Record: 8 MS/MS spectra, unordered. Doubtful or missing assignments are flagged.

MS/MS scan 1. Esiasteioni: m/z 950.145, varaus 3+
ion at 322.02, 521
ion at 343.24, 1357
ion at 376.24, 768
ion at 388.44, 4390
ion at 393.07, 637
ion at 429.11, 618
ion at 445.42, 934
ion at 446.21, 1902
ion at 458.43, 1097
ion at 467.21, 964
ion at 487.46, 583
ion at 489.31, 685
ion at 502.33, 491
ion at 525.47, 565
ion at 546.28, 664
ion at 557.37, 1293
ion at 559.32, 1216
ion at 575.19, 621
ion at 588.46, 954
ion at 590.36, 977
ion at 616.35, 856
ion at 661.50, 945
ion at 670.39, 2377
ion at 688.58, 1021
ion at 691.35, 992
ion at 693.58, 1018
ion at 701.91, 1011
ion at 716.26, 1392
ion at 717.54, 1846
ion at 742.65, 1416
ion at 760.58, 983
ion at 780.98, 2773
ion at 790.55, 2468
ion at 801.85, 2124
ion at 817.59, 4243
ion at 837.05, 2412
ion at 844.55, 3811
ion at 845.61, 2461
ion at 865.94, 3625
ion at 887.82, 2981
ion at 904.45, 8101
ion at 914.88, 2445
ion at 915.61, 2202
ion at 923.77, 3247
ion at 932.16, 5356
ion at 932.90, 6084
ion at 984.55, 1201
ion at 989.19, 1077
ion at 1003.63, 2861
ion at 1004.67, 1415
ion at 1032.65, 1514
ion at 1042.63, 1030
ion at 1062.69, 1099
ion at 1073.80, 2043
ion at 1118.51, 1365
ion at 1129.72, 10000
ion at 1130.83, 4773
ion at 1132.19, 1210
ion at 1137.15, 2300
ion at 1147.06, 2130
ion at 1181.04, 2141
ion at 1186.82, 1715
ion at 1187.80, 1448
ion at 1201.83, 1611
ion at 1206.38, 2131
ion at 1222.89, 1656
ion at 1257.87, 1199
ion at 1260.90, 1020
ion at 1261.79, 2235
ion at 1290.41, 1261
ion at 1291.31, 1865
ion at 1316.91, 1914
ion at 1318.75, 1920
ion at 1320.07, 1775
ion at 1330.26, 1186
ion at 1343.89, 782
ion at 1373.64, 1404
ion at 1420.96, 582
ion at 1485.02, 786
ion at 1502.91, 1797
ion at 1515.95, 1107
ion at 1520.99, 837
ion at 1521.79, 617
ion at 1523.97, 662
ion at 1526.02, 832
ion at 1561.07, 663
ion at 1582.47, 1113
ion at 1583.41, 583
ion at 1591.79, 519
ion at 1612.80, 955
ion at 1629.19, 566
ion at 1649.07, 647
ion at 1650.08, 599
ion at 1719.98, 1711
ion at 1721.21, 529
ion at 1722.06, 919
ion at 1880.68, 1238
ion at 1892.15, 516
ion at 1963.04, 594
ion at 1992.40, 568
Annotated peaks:
| m/z | ion |
|---|---|
| 388.44 | y4 |
| 489.31 | y5 +T |
| 588.46 | y6 +V |
| 844.55 | y8 +QQ |
| 1129.72 | y11 +GDL |
| 923.77 | y19^2 |
| 1147.06 | y23^2 |
| 1260.90 | y25^2 +EV |
| 458.43 | b4 |
| 557.37 | b5 +V |
| 670.39 | b6 +I |
| 817.59 | b7 +F |
| 1003.63 | b9 +GE |
| 502.33 | b9^2 |
| 1318.75 | b12 +SEV |
| 1520.99 | b14 +TT |
| 1649.07 | b16 +GA |
| 1719.98 | b17 +A |
| 1892.15 | b19 +GD |
| 1181.04 | b23^2 |
| 1502.91 | b14-18 |
| 845.61 | y8 isotope |
| 1004.67 | b9 isotope |
| 1130.83 | y11 isotope |
| 1650.08 | b16 isotope |
Peptide candidates:
1. (+57.02)-AAEEVIFGESEVTTGAAGDLQQVTGLAK [70%]

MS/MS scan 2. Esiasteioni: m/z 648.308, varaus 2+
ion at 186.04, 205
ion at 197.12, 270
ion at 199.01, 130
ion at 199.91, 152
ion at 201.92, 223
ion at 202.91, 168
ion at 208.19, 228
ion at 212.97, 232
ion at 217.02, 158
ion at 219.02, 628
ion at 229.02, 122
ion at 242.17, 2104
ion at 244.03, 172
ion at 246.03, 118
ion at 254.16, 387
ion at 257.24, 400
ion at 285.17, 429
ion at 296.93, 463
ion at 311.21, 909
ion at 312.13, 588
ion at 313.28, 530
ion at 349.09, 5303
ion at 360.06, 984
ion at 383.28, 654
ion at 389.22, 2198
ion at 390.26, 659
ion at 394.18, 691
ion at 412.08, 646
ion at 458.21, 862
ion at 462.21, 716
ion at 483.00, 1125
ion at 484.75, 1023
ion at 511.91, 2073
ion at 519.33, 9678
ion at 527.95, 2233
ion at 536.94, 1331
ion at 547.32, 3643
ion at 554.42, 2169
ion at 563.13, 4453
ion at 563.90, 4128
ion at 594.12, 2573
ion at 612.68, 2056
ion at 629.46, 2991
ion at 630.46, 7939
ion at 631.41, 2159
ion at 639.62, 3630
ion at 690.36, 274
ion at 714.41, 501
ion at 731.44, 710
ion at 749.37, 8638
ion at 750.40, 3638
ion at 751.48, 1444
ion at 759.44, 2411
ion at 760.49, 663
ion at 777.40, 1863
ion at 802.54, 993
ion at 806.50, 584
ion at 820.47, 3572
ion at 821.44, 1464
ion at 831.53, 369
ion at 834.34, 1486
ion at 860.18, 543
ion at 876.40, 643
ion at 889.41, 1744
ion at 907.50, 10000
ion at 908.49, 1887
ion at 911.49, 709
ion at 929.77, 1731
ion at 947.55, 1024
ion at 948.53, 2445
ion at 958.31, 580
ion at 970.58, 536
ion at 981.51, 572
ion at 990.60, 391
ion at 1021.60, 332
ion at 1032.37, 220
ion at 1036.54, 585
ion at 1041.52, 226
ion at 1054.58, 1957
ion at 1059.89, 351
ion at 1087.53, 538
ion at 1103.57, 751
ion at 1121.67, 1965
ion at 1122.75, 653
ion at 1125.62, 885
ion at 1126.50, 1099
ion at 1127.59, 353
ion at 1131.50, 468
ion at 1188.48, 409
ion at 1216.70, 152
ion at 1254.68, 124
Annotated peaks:
| m/z | ion |
|---|---|
| 749.37 | y6 |
| 820.47 | y7 +A |
| 907.50 | y8 +S |
| 1054.58 | y9 +M(+15.99) |
| 527.95 | y9^2 |
| 1125.62 | y10 +A |
| 563.13 | y10^2 |
| 242.17 | b3 +AVA |
| 389.22 | b4 +M(+15.99) |
| 547.32 | b6 +SA |
| 990.60 | b10 |
| 1121.67 | b11 +M |
| 731.44 | y6-18 |
| 889.41 | y8-18 |
| 1036.54 | y9-18 |
| 554.42 | y10-18^2 |
| 458.21 | b5-18 |
| 1103.57 | b11-18 |
| 802.54 | y7-18 or b8-18 |
| 639.62 | p-18^2 |
| 390.26 | b4 isotope |
| 750.40 | y6 isotope |
| 821.44 | y7 isotope |
| 908.49 | y8 isotope |
| 1122.75 | b11 isotope |
Peptide candidates:
1. AVAM(+15.99)SATD(+57.02)GLMR [70%]

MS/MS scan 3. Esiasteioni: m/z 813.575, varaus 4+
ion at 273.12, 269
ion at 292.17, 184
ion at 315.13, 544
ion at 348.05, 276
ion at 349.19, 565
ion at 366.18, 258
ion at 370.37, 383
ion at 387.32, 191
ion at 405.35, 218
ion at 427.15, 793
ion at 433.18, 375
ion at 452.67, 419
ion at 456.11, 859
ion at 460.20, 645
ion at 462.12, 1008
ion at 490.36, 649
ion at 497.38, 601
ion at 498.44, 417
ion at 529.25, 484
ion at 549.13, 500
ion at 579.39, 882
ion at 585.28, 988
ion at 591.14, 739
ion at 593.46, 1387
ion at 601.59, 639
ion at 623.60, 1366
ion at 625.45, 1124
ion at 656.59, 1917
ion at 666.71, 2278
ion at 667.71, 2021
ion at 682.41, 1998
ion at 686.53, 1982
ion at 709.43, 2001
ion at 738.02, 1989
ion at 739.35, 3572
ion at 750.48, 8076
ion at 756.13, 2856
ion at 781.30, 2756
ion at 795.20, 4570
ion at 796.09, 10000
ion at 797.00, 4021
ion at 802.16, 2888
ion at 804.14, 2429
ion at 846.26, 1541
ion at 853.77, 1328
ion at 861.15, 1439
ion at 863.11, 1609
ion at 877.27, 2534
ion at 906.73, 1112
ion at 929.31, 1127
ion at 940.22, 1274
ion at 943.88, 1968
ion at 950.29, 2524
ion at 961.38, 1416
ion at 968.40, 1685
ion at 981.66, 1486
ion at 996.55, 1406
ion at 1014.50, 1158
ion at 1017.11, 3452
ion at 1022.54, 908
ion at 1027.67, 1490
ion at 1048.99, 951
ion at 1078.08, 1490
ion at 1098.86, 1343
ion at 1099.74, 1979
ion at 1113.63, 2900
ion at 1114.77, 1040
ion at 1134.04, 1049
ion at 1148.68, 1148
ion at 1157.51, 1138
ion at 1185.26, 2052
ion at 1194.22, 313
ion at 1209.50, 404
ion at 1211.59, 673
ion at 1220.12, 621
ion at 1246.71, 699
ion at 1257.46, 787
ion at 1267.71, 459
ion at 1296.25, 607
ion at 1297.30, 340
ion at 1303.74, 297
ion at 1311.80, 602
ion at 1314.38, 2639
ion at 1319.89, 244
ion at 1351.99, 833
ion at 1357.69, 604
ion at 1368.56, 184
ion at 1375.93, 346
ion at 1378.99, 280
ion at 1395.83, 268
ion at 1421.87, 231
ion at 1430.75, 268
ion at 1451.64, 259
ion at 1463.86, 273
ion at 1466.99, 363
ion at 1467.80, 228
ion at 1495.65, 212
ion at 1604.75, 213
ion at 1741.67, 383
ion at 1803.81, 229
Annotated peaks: none
Peptide candidates: no confident match

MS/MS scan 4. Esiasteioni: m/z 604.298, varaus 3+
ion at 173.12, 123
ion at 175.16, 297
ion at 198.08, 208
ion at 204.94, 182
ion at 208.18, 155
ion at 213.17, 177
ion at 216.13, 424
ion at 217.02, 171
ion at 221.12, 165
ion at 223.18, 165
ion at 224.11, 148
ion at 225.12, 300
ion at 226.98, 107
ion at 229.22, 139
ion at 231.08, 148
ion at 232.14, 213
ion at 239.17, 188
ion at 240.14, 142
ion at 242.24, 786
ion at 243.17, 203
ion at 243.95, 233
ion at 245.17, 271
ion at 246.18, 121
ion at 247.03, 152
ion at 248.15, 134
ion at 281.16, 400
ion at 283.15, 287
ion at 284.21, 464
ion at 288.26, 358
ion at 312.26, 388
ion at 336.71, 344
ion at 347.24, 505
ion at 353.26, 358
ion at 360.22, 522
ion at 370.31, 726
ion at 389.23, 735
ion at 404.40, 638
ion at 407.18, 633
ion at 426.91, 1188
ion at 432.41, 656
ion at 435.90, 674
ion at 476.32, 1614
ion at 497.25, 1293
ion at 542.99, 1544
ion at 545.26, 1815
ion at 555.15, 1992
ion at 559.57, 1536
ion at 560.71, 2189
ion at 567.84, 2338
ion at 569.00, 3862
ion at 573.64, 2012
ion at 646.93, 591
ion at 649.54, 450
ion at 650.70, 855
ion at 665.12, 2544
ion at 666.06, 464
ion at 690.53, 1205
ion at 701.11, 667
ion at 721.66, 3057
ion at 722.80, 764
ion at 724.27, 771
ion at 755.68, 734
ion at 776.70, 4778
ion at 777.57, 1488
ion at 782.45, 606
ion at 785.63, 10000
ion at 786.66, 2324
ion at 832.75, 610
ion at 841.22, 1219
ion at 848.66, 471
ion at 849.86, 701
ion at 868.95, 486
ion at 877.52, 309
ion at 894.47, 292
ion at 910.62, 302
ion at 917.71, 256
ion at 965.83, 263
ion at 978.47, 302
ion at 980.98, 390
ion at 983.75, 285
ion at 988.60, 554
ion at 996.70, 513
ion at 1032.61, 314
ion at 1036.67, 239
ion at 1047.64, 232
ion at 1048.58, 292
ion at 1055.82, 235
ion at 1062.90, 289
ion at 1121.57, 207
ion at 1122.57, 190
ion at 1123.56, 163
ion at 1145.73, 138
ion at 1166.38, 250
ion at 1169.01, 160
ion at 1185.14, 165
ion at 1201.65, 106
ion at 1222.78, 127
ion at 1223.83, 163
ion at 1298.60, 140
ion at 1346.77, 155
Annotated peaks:
| m/z | ion |
|---|---|
| 175.16 | y1 +R |
| 347.24 | y3 +AT |
| 476.32 | y4 +E |
| 690.53 | y6 +TL |
| 848.66 | y8 +SA |
| 1048.58 | y10 +AE |
| 665.12 | y12^2 +E(+21.98)E |
| 721.66 | y13^2 +I |
| 785.63 | y14^2 +Q |
| 242.24 | b2 +LQ |
| 370.31 | b3 +Q |
| 1121.57 | b10 |
| 776.70 | y14-18^2 |
| 353.26 | b3-17 |
Peptide candidates:
1. LQQIEEAESATLEATR plus a sodium ion in place of a proton (+21.982 Da), site not determined [90%]

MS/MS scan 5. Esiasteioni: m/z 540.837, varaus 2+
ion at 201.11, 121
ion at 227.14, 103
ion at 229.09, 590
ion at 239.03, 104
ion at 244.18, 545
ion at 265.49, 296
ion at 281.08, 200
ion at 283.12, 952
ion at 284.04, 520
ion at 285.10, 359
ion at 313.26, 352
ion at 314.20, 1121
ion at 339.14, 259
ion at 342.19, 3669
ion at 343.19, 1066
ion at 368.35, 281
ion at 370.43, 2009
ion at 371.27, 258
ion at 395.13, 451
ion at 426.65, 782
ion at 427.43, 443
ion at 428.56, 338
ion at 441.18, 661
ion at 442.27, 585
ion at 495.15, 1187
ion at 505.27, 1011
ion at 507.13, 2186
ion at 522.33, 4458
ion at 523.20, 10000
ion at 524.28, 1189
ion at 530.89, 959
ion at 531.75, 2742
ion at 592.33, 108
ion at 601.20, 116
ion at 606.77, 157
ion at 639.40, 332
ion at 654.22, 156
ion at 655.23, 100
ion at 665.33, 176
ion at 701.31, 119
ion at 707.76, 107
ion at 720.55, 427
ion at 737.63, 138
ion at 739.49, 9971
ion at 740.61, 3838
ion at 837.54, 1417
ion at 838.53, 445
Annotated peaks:
| m/z | ion |
|---|---|
| 244.18 | y2 +PK |
| 343.19 | y3 +V |
| 442.27 | y4 +V |
| 739.49 | y7 +PLS |
| 370.43 | y7^2 |
| 229.09 | b2 +(+27.99)-SL |
| 342.19 | b3 +L |
| 639.40 | b6 +PLS |
| 837.54 | b8 +VV |
| 720.55 | b7-18 |
| 201.11 | a2 |
| 314.20 | a3 |
| 531.75 | p-18^2 |
| 740.61 | y7 isotope |
| 838.53 | b8 isotope |
Peptide candidates:
1. (+27.99)-SLLPLSVVPK [55%]
2. S(+27.99)LLPLSVVPK [30%]
These differ only in where the modification sits.

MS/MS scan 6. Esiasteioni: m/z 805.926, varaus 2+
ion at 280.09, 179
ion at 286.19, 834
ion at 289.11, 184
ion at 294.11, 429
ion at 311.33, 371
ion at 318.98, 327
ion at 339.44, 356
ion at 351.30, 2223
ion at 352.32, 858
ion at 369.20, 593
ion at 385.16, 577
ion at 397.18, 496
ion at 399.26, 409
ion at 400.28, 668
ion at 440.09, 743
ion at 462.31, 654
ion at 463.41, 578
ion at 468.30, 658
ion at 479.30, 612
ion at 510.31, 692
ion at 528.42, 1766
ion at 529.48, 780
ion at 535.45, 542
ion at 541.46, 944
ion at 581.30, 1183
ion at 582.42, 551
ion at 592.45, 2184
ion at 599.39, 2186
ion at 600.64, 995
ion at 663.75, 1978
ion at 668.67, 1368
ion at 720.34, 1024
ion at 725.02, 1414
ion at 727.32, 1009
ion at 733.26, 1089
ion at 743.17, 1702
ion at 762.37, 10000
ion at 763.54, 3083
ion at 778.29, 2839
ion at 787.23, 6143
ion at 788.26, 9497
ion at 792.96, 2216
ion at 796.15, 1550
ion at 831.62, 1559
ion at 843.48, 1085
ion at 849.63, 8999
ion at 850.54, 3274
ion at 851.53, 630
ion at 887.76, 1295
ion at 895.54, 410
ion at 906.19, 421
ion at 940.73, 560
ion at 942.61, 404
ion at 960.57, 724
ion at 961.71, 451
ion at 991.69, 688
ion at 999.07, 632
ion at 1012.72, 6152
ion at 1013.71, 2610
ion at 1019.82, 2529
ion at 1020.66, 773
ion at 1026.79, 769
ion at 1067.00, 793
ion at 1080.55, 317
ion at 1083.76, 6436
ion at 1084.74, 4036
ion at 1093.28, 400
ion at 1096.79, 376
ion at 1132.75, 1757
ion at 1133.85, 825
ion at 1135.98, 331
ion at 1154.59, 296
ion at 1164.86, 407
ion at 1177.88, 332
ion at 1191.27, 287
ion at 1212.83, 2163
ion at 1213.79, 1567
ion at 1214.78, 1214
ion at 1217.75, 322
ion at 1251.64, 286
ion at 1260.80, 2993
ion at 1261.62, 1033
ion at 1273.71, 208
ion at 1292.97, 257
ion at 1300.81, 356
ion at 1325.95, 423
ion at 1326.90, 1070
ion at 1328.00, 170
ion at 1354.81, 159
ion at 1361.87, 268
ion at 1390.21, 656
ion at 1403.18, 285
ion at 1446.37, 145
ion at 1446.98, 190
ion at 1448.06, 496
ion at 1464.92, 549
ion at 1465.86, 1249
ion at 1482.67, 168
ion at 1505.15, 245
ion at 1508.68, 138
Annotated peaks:
| m/z | ion |
|---|---|
| 351.30 | y3 +GFK |
| 479.30 | y4 +Q |
| 592.45 | y5 +L |
| 849.63 | y8 +SGI |
| 1012.72 | y9 +Y |
| 1083.76 | y10 +A |
| 1212.83 | y11 +E |
| 1325.95 | y12 +L |
| 663.75 | y12^2 |
| 720.34 | y13^2 +I |
| 286.19 | b3 +N(+0.98)GI |
| 399.26 | b4 +L |
| 528.42 | b5 +E |
| 599.39 | b6 +A |
| 762.37 | b7 +Y |
| 1132.75 | b11 |
| 1260.80 | b12 +Q |
| 1464.92 | b14 +GF |
| 462.31 | y4-17 |
| 510.31 | b5-18 |
| 581.30 | b6-18 |
| 1300.81 | b13-17 |
| 991.69 | a10 |
| 831.62 | y8-18 or b8-18 |
| 529.48 | b5 isotope |
| 763.54 | b7 isotope |
| 850.54 | y8 isotope |
| 1013.71 | y9 isotope |
| 1084.74 | y10 isotope |
| 1133.85 | b11 isotope |
| 1213.79 | y11 isotope |
| 1261.62 | b12 isotope |
Peptide candidates:
1. N(+0.98)GILEAYSGILQGFK [90%]
Calculated mass: 1609.8352 Da; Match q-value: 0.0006

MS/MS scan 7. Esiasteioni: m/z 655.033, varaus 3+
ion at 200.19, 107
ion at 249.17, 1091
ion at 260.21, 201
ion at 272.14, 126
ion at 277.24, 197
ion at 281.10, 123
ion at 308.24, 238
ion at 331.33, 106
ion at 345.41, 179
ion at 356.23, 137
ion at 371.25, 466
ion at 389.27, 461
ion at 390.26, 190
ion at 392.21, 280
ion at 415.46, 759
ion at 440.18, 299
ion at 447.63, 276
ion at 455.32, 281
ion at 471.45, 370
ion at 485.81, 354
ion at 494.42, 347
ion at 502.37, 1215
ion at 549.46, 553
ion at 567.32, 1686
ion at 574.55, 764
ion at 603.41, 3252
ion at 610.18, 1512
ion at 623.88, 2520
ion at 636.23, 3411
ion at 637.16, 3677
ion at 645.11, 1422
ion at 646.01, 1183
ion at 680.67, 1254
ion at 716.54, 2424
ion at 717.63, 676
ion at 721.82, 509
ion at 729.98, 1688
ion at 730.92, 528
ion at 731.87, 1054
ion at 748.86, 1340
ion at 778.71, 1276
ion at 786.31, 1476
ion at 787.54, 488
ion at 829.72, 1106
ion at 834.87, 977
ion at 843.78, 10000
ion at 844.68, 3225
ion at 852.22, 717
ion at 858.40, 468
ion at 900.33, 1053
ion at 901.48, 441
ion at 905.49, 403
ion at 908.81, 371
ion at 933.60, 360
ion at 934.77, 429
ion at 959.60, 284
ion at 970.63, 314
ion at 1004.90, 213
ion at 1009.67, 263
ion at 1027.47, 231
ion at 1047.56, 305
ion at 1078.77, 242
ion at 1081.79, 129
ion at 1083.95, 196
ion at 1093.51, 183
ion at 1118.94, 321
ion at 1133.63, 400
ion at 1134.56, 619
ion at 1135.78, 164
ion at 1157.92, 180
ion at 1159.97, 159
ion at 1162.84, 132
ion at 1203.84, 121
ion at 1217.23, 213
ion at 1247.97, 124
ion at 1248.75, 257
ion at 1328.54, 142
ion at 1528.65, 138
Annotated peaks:
| m/z | ion |
|---|---|
| 260.21 | y2 +LK |
| 389.27 | y3 +E |
| 502.37 | y4 +L |
| 603.41 | y5 +T |
| 716.54 | y6 +L |
| 829.72 | y7 +L |
| 415.46 | y7^2 |
| 786.31 | y14^2 |
| 843.78 | y15^2 +D |
| 900.33 | y16^2 +L |
| 277.24 | b2 +YL |
| 392.21 | b3 +D |
| 933.60 | b8 |
| 1133.63 | b10 +AE |
| 567.32 | b10^2 |
| 623.88 | b11^2 +L |
| 680.67 | b12^2 +L |
| 852.22 | b15^2 +TLE |
| 908.81 | b16^2 +L |
| 371.25 | y3-18 |
| 778.71 | b14-18^2 |
| 249.17 | a2 |
| 834.87 | y15-18^2 or y15-17^2 |
| 717.63 | y6 isotope |
Peptide candidates:
1. YLDLNKGEAELLTLELK with an M+1 precursor [99%]
Calculated mass: 1961.0721 Da; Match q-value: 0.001

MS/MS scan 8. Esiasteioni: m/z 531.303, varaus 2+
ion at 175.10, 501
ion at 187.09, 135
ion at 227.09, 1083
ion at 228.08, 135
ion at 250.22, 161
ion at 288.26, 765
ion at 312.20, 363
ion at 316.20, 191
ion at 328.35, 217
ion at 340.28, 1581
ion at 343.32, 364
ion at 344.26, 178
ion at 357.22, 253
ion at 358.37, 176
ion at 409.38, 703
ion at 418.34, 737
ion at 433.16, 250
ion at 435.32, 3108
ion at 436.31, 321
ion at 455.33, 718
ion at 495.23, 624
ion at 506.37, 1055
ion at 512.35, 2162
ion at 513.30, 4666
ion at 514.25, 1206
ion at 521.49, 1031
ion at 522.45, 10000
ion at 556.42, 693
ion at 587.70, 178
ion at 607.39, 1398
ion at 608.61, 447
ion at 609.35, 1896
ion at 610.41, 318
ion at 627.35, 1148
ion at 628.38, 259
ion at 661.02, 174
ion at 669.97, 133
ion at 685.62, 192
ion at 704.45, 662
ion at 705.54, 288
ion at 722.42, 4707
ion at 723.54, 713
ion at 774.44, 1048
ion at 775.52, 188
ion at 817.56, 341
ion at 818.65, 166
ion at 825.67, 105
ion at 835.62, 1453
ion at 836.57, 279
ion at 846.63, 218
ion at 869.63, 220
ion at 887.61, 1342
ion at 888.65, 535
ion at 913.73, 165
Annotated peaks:
| m/z | ion |
|---|---|
| 175.10 | y1 +R |
| 288.26 | y2 +L |
| 435.32 | y3 +F |
| 506.37 | y4 +A |
| 607.39 | y5 +T |
| 722.42 | y6 +D |
| 835.62 | y7 +L |
| 227.09 | b2 +(+27.99)-VV |
| 340.28 | b3 +L |
| 455.33 | b4 +D |
| 556.42 | b5 +T |
| 627.35 | b6 +A |
| 774.44 | b7 +F |
| 887.61 | b8 +L |
| 704.45 | y6-18 |
| 817.56 | y7-18 |
| 609.35 | b6-18 |
| 869.63 | b8-18 |
| 312.20 | a3 |
| 522.45 | p-18^2 |
| 436.31 | y3 isotope |
| 610.41 | b6-18 isotope |
| 628.38 | b6 isotope |
| 705.54 | y6-18 isotope |
| 723.54 | y6 isotope |
| 775.52 | b7 isotope |
| 818.65 | y7-18 isotope |
| 836.57 | y7 isotope |
| 888.65 | b8 isotope |
Peptide candidates:
1. (+27.99)-VVLDTAFLR [45%]
2. (+27.99)-VVLDTAFIR [45%]
I/L variants: identical fragment masses.

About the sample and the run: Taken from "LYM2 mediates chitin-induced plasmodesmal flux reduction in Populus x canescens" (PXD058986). The sample analysed here came from Populus tremula x Populus alba. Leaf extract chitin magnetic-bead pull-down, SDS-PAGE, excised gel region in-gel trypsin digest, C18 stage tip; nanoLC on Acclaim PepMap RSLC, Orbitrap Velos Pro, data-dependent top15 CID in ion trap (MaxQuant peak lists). The proteins underwent trypsin digestion. Measurements were performed with LTQ Orbitrap Velos as the instrument. Low-resolution MS/MS; allow 0.5 m/z on fragment masses.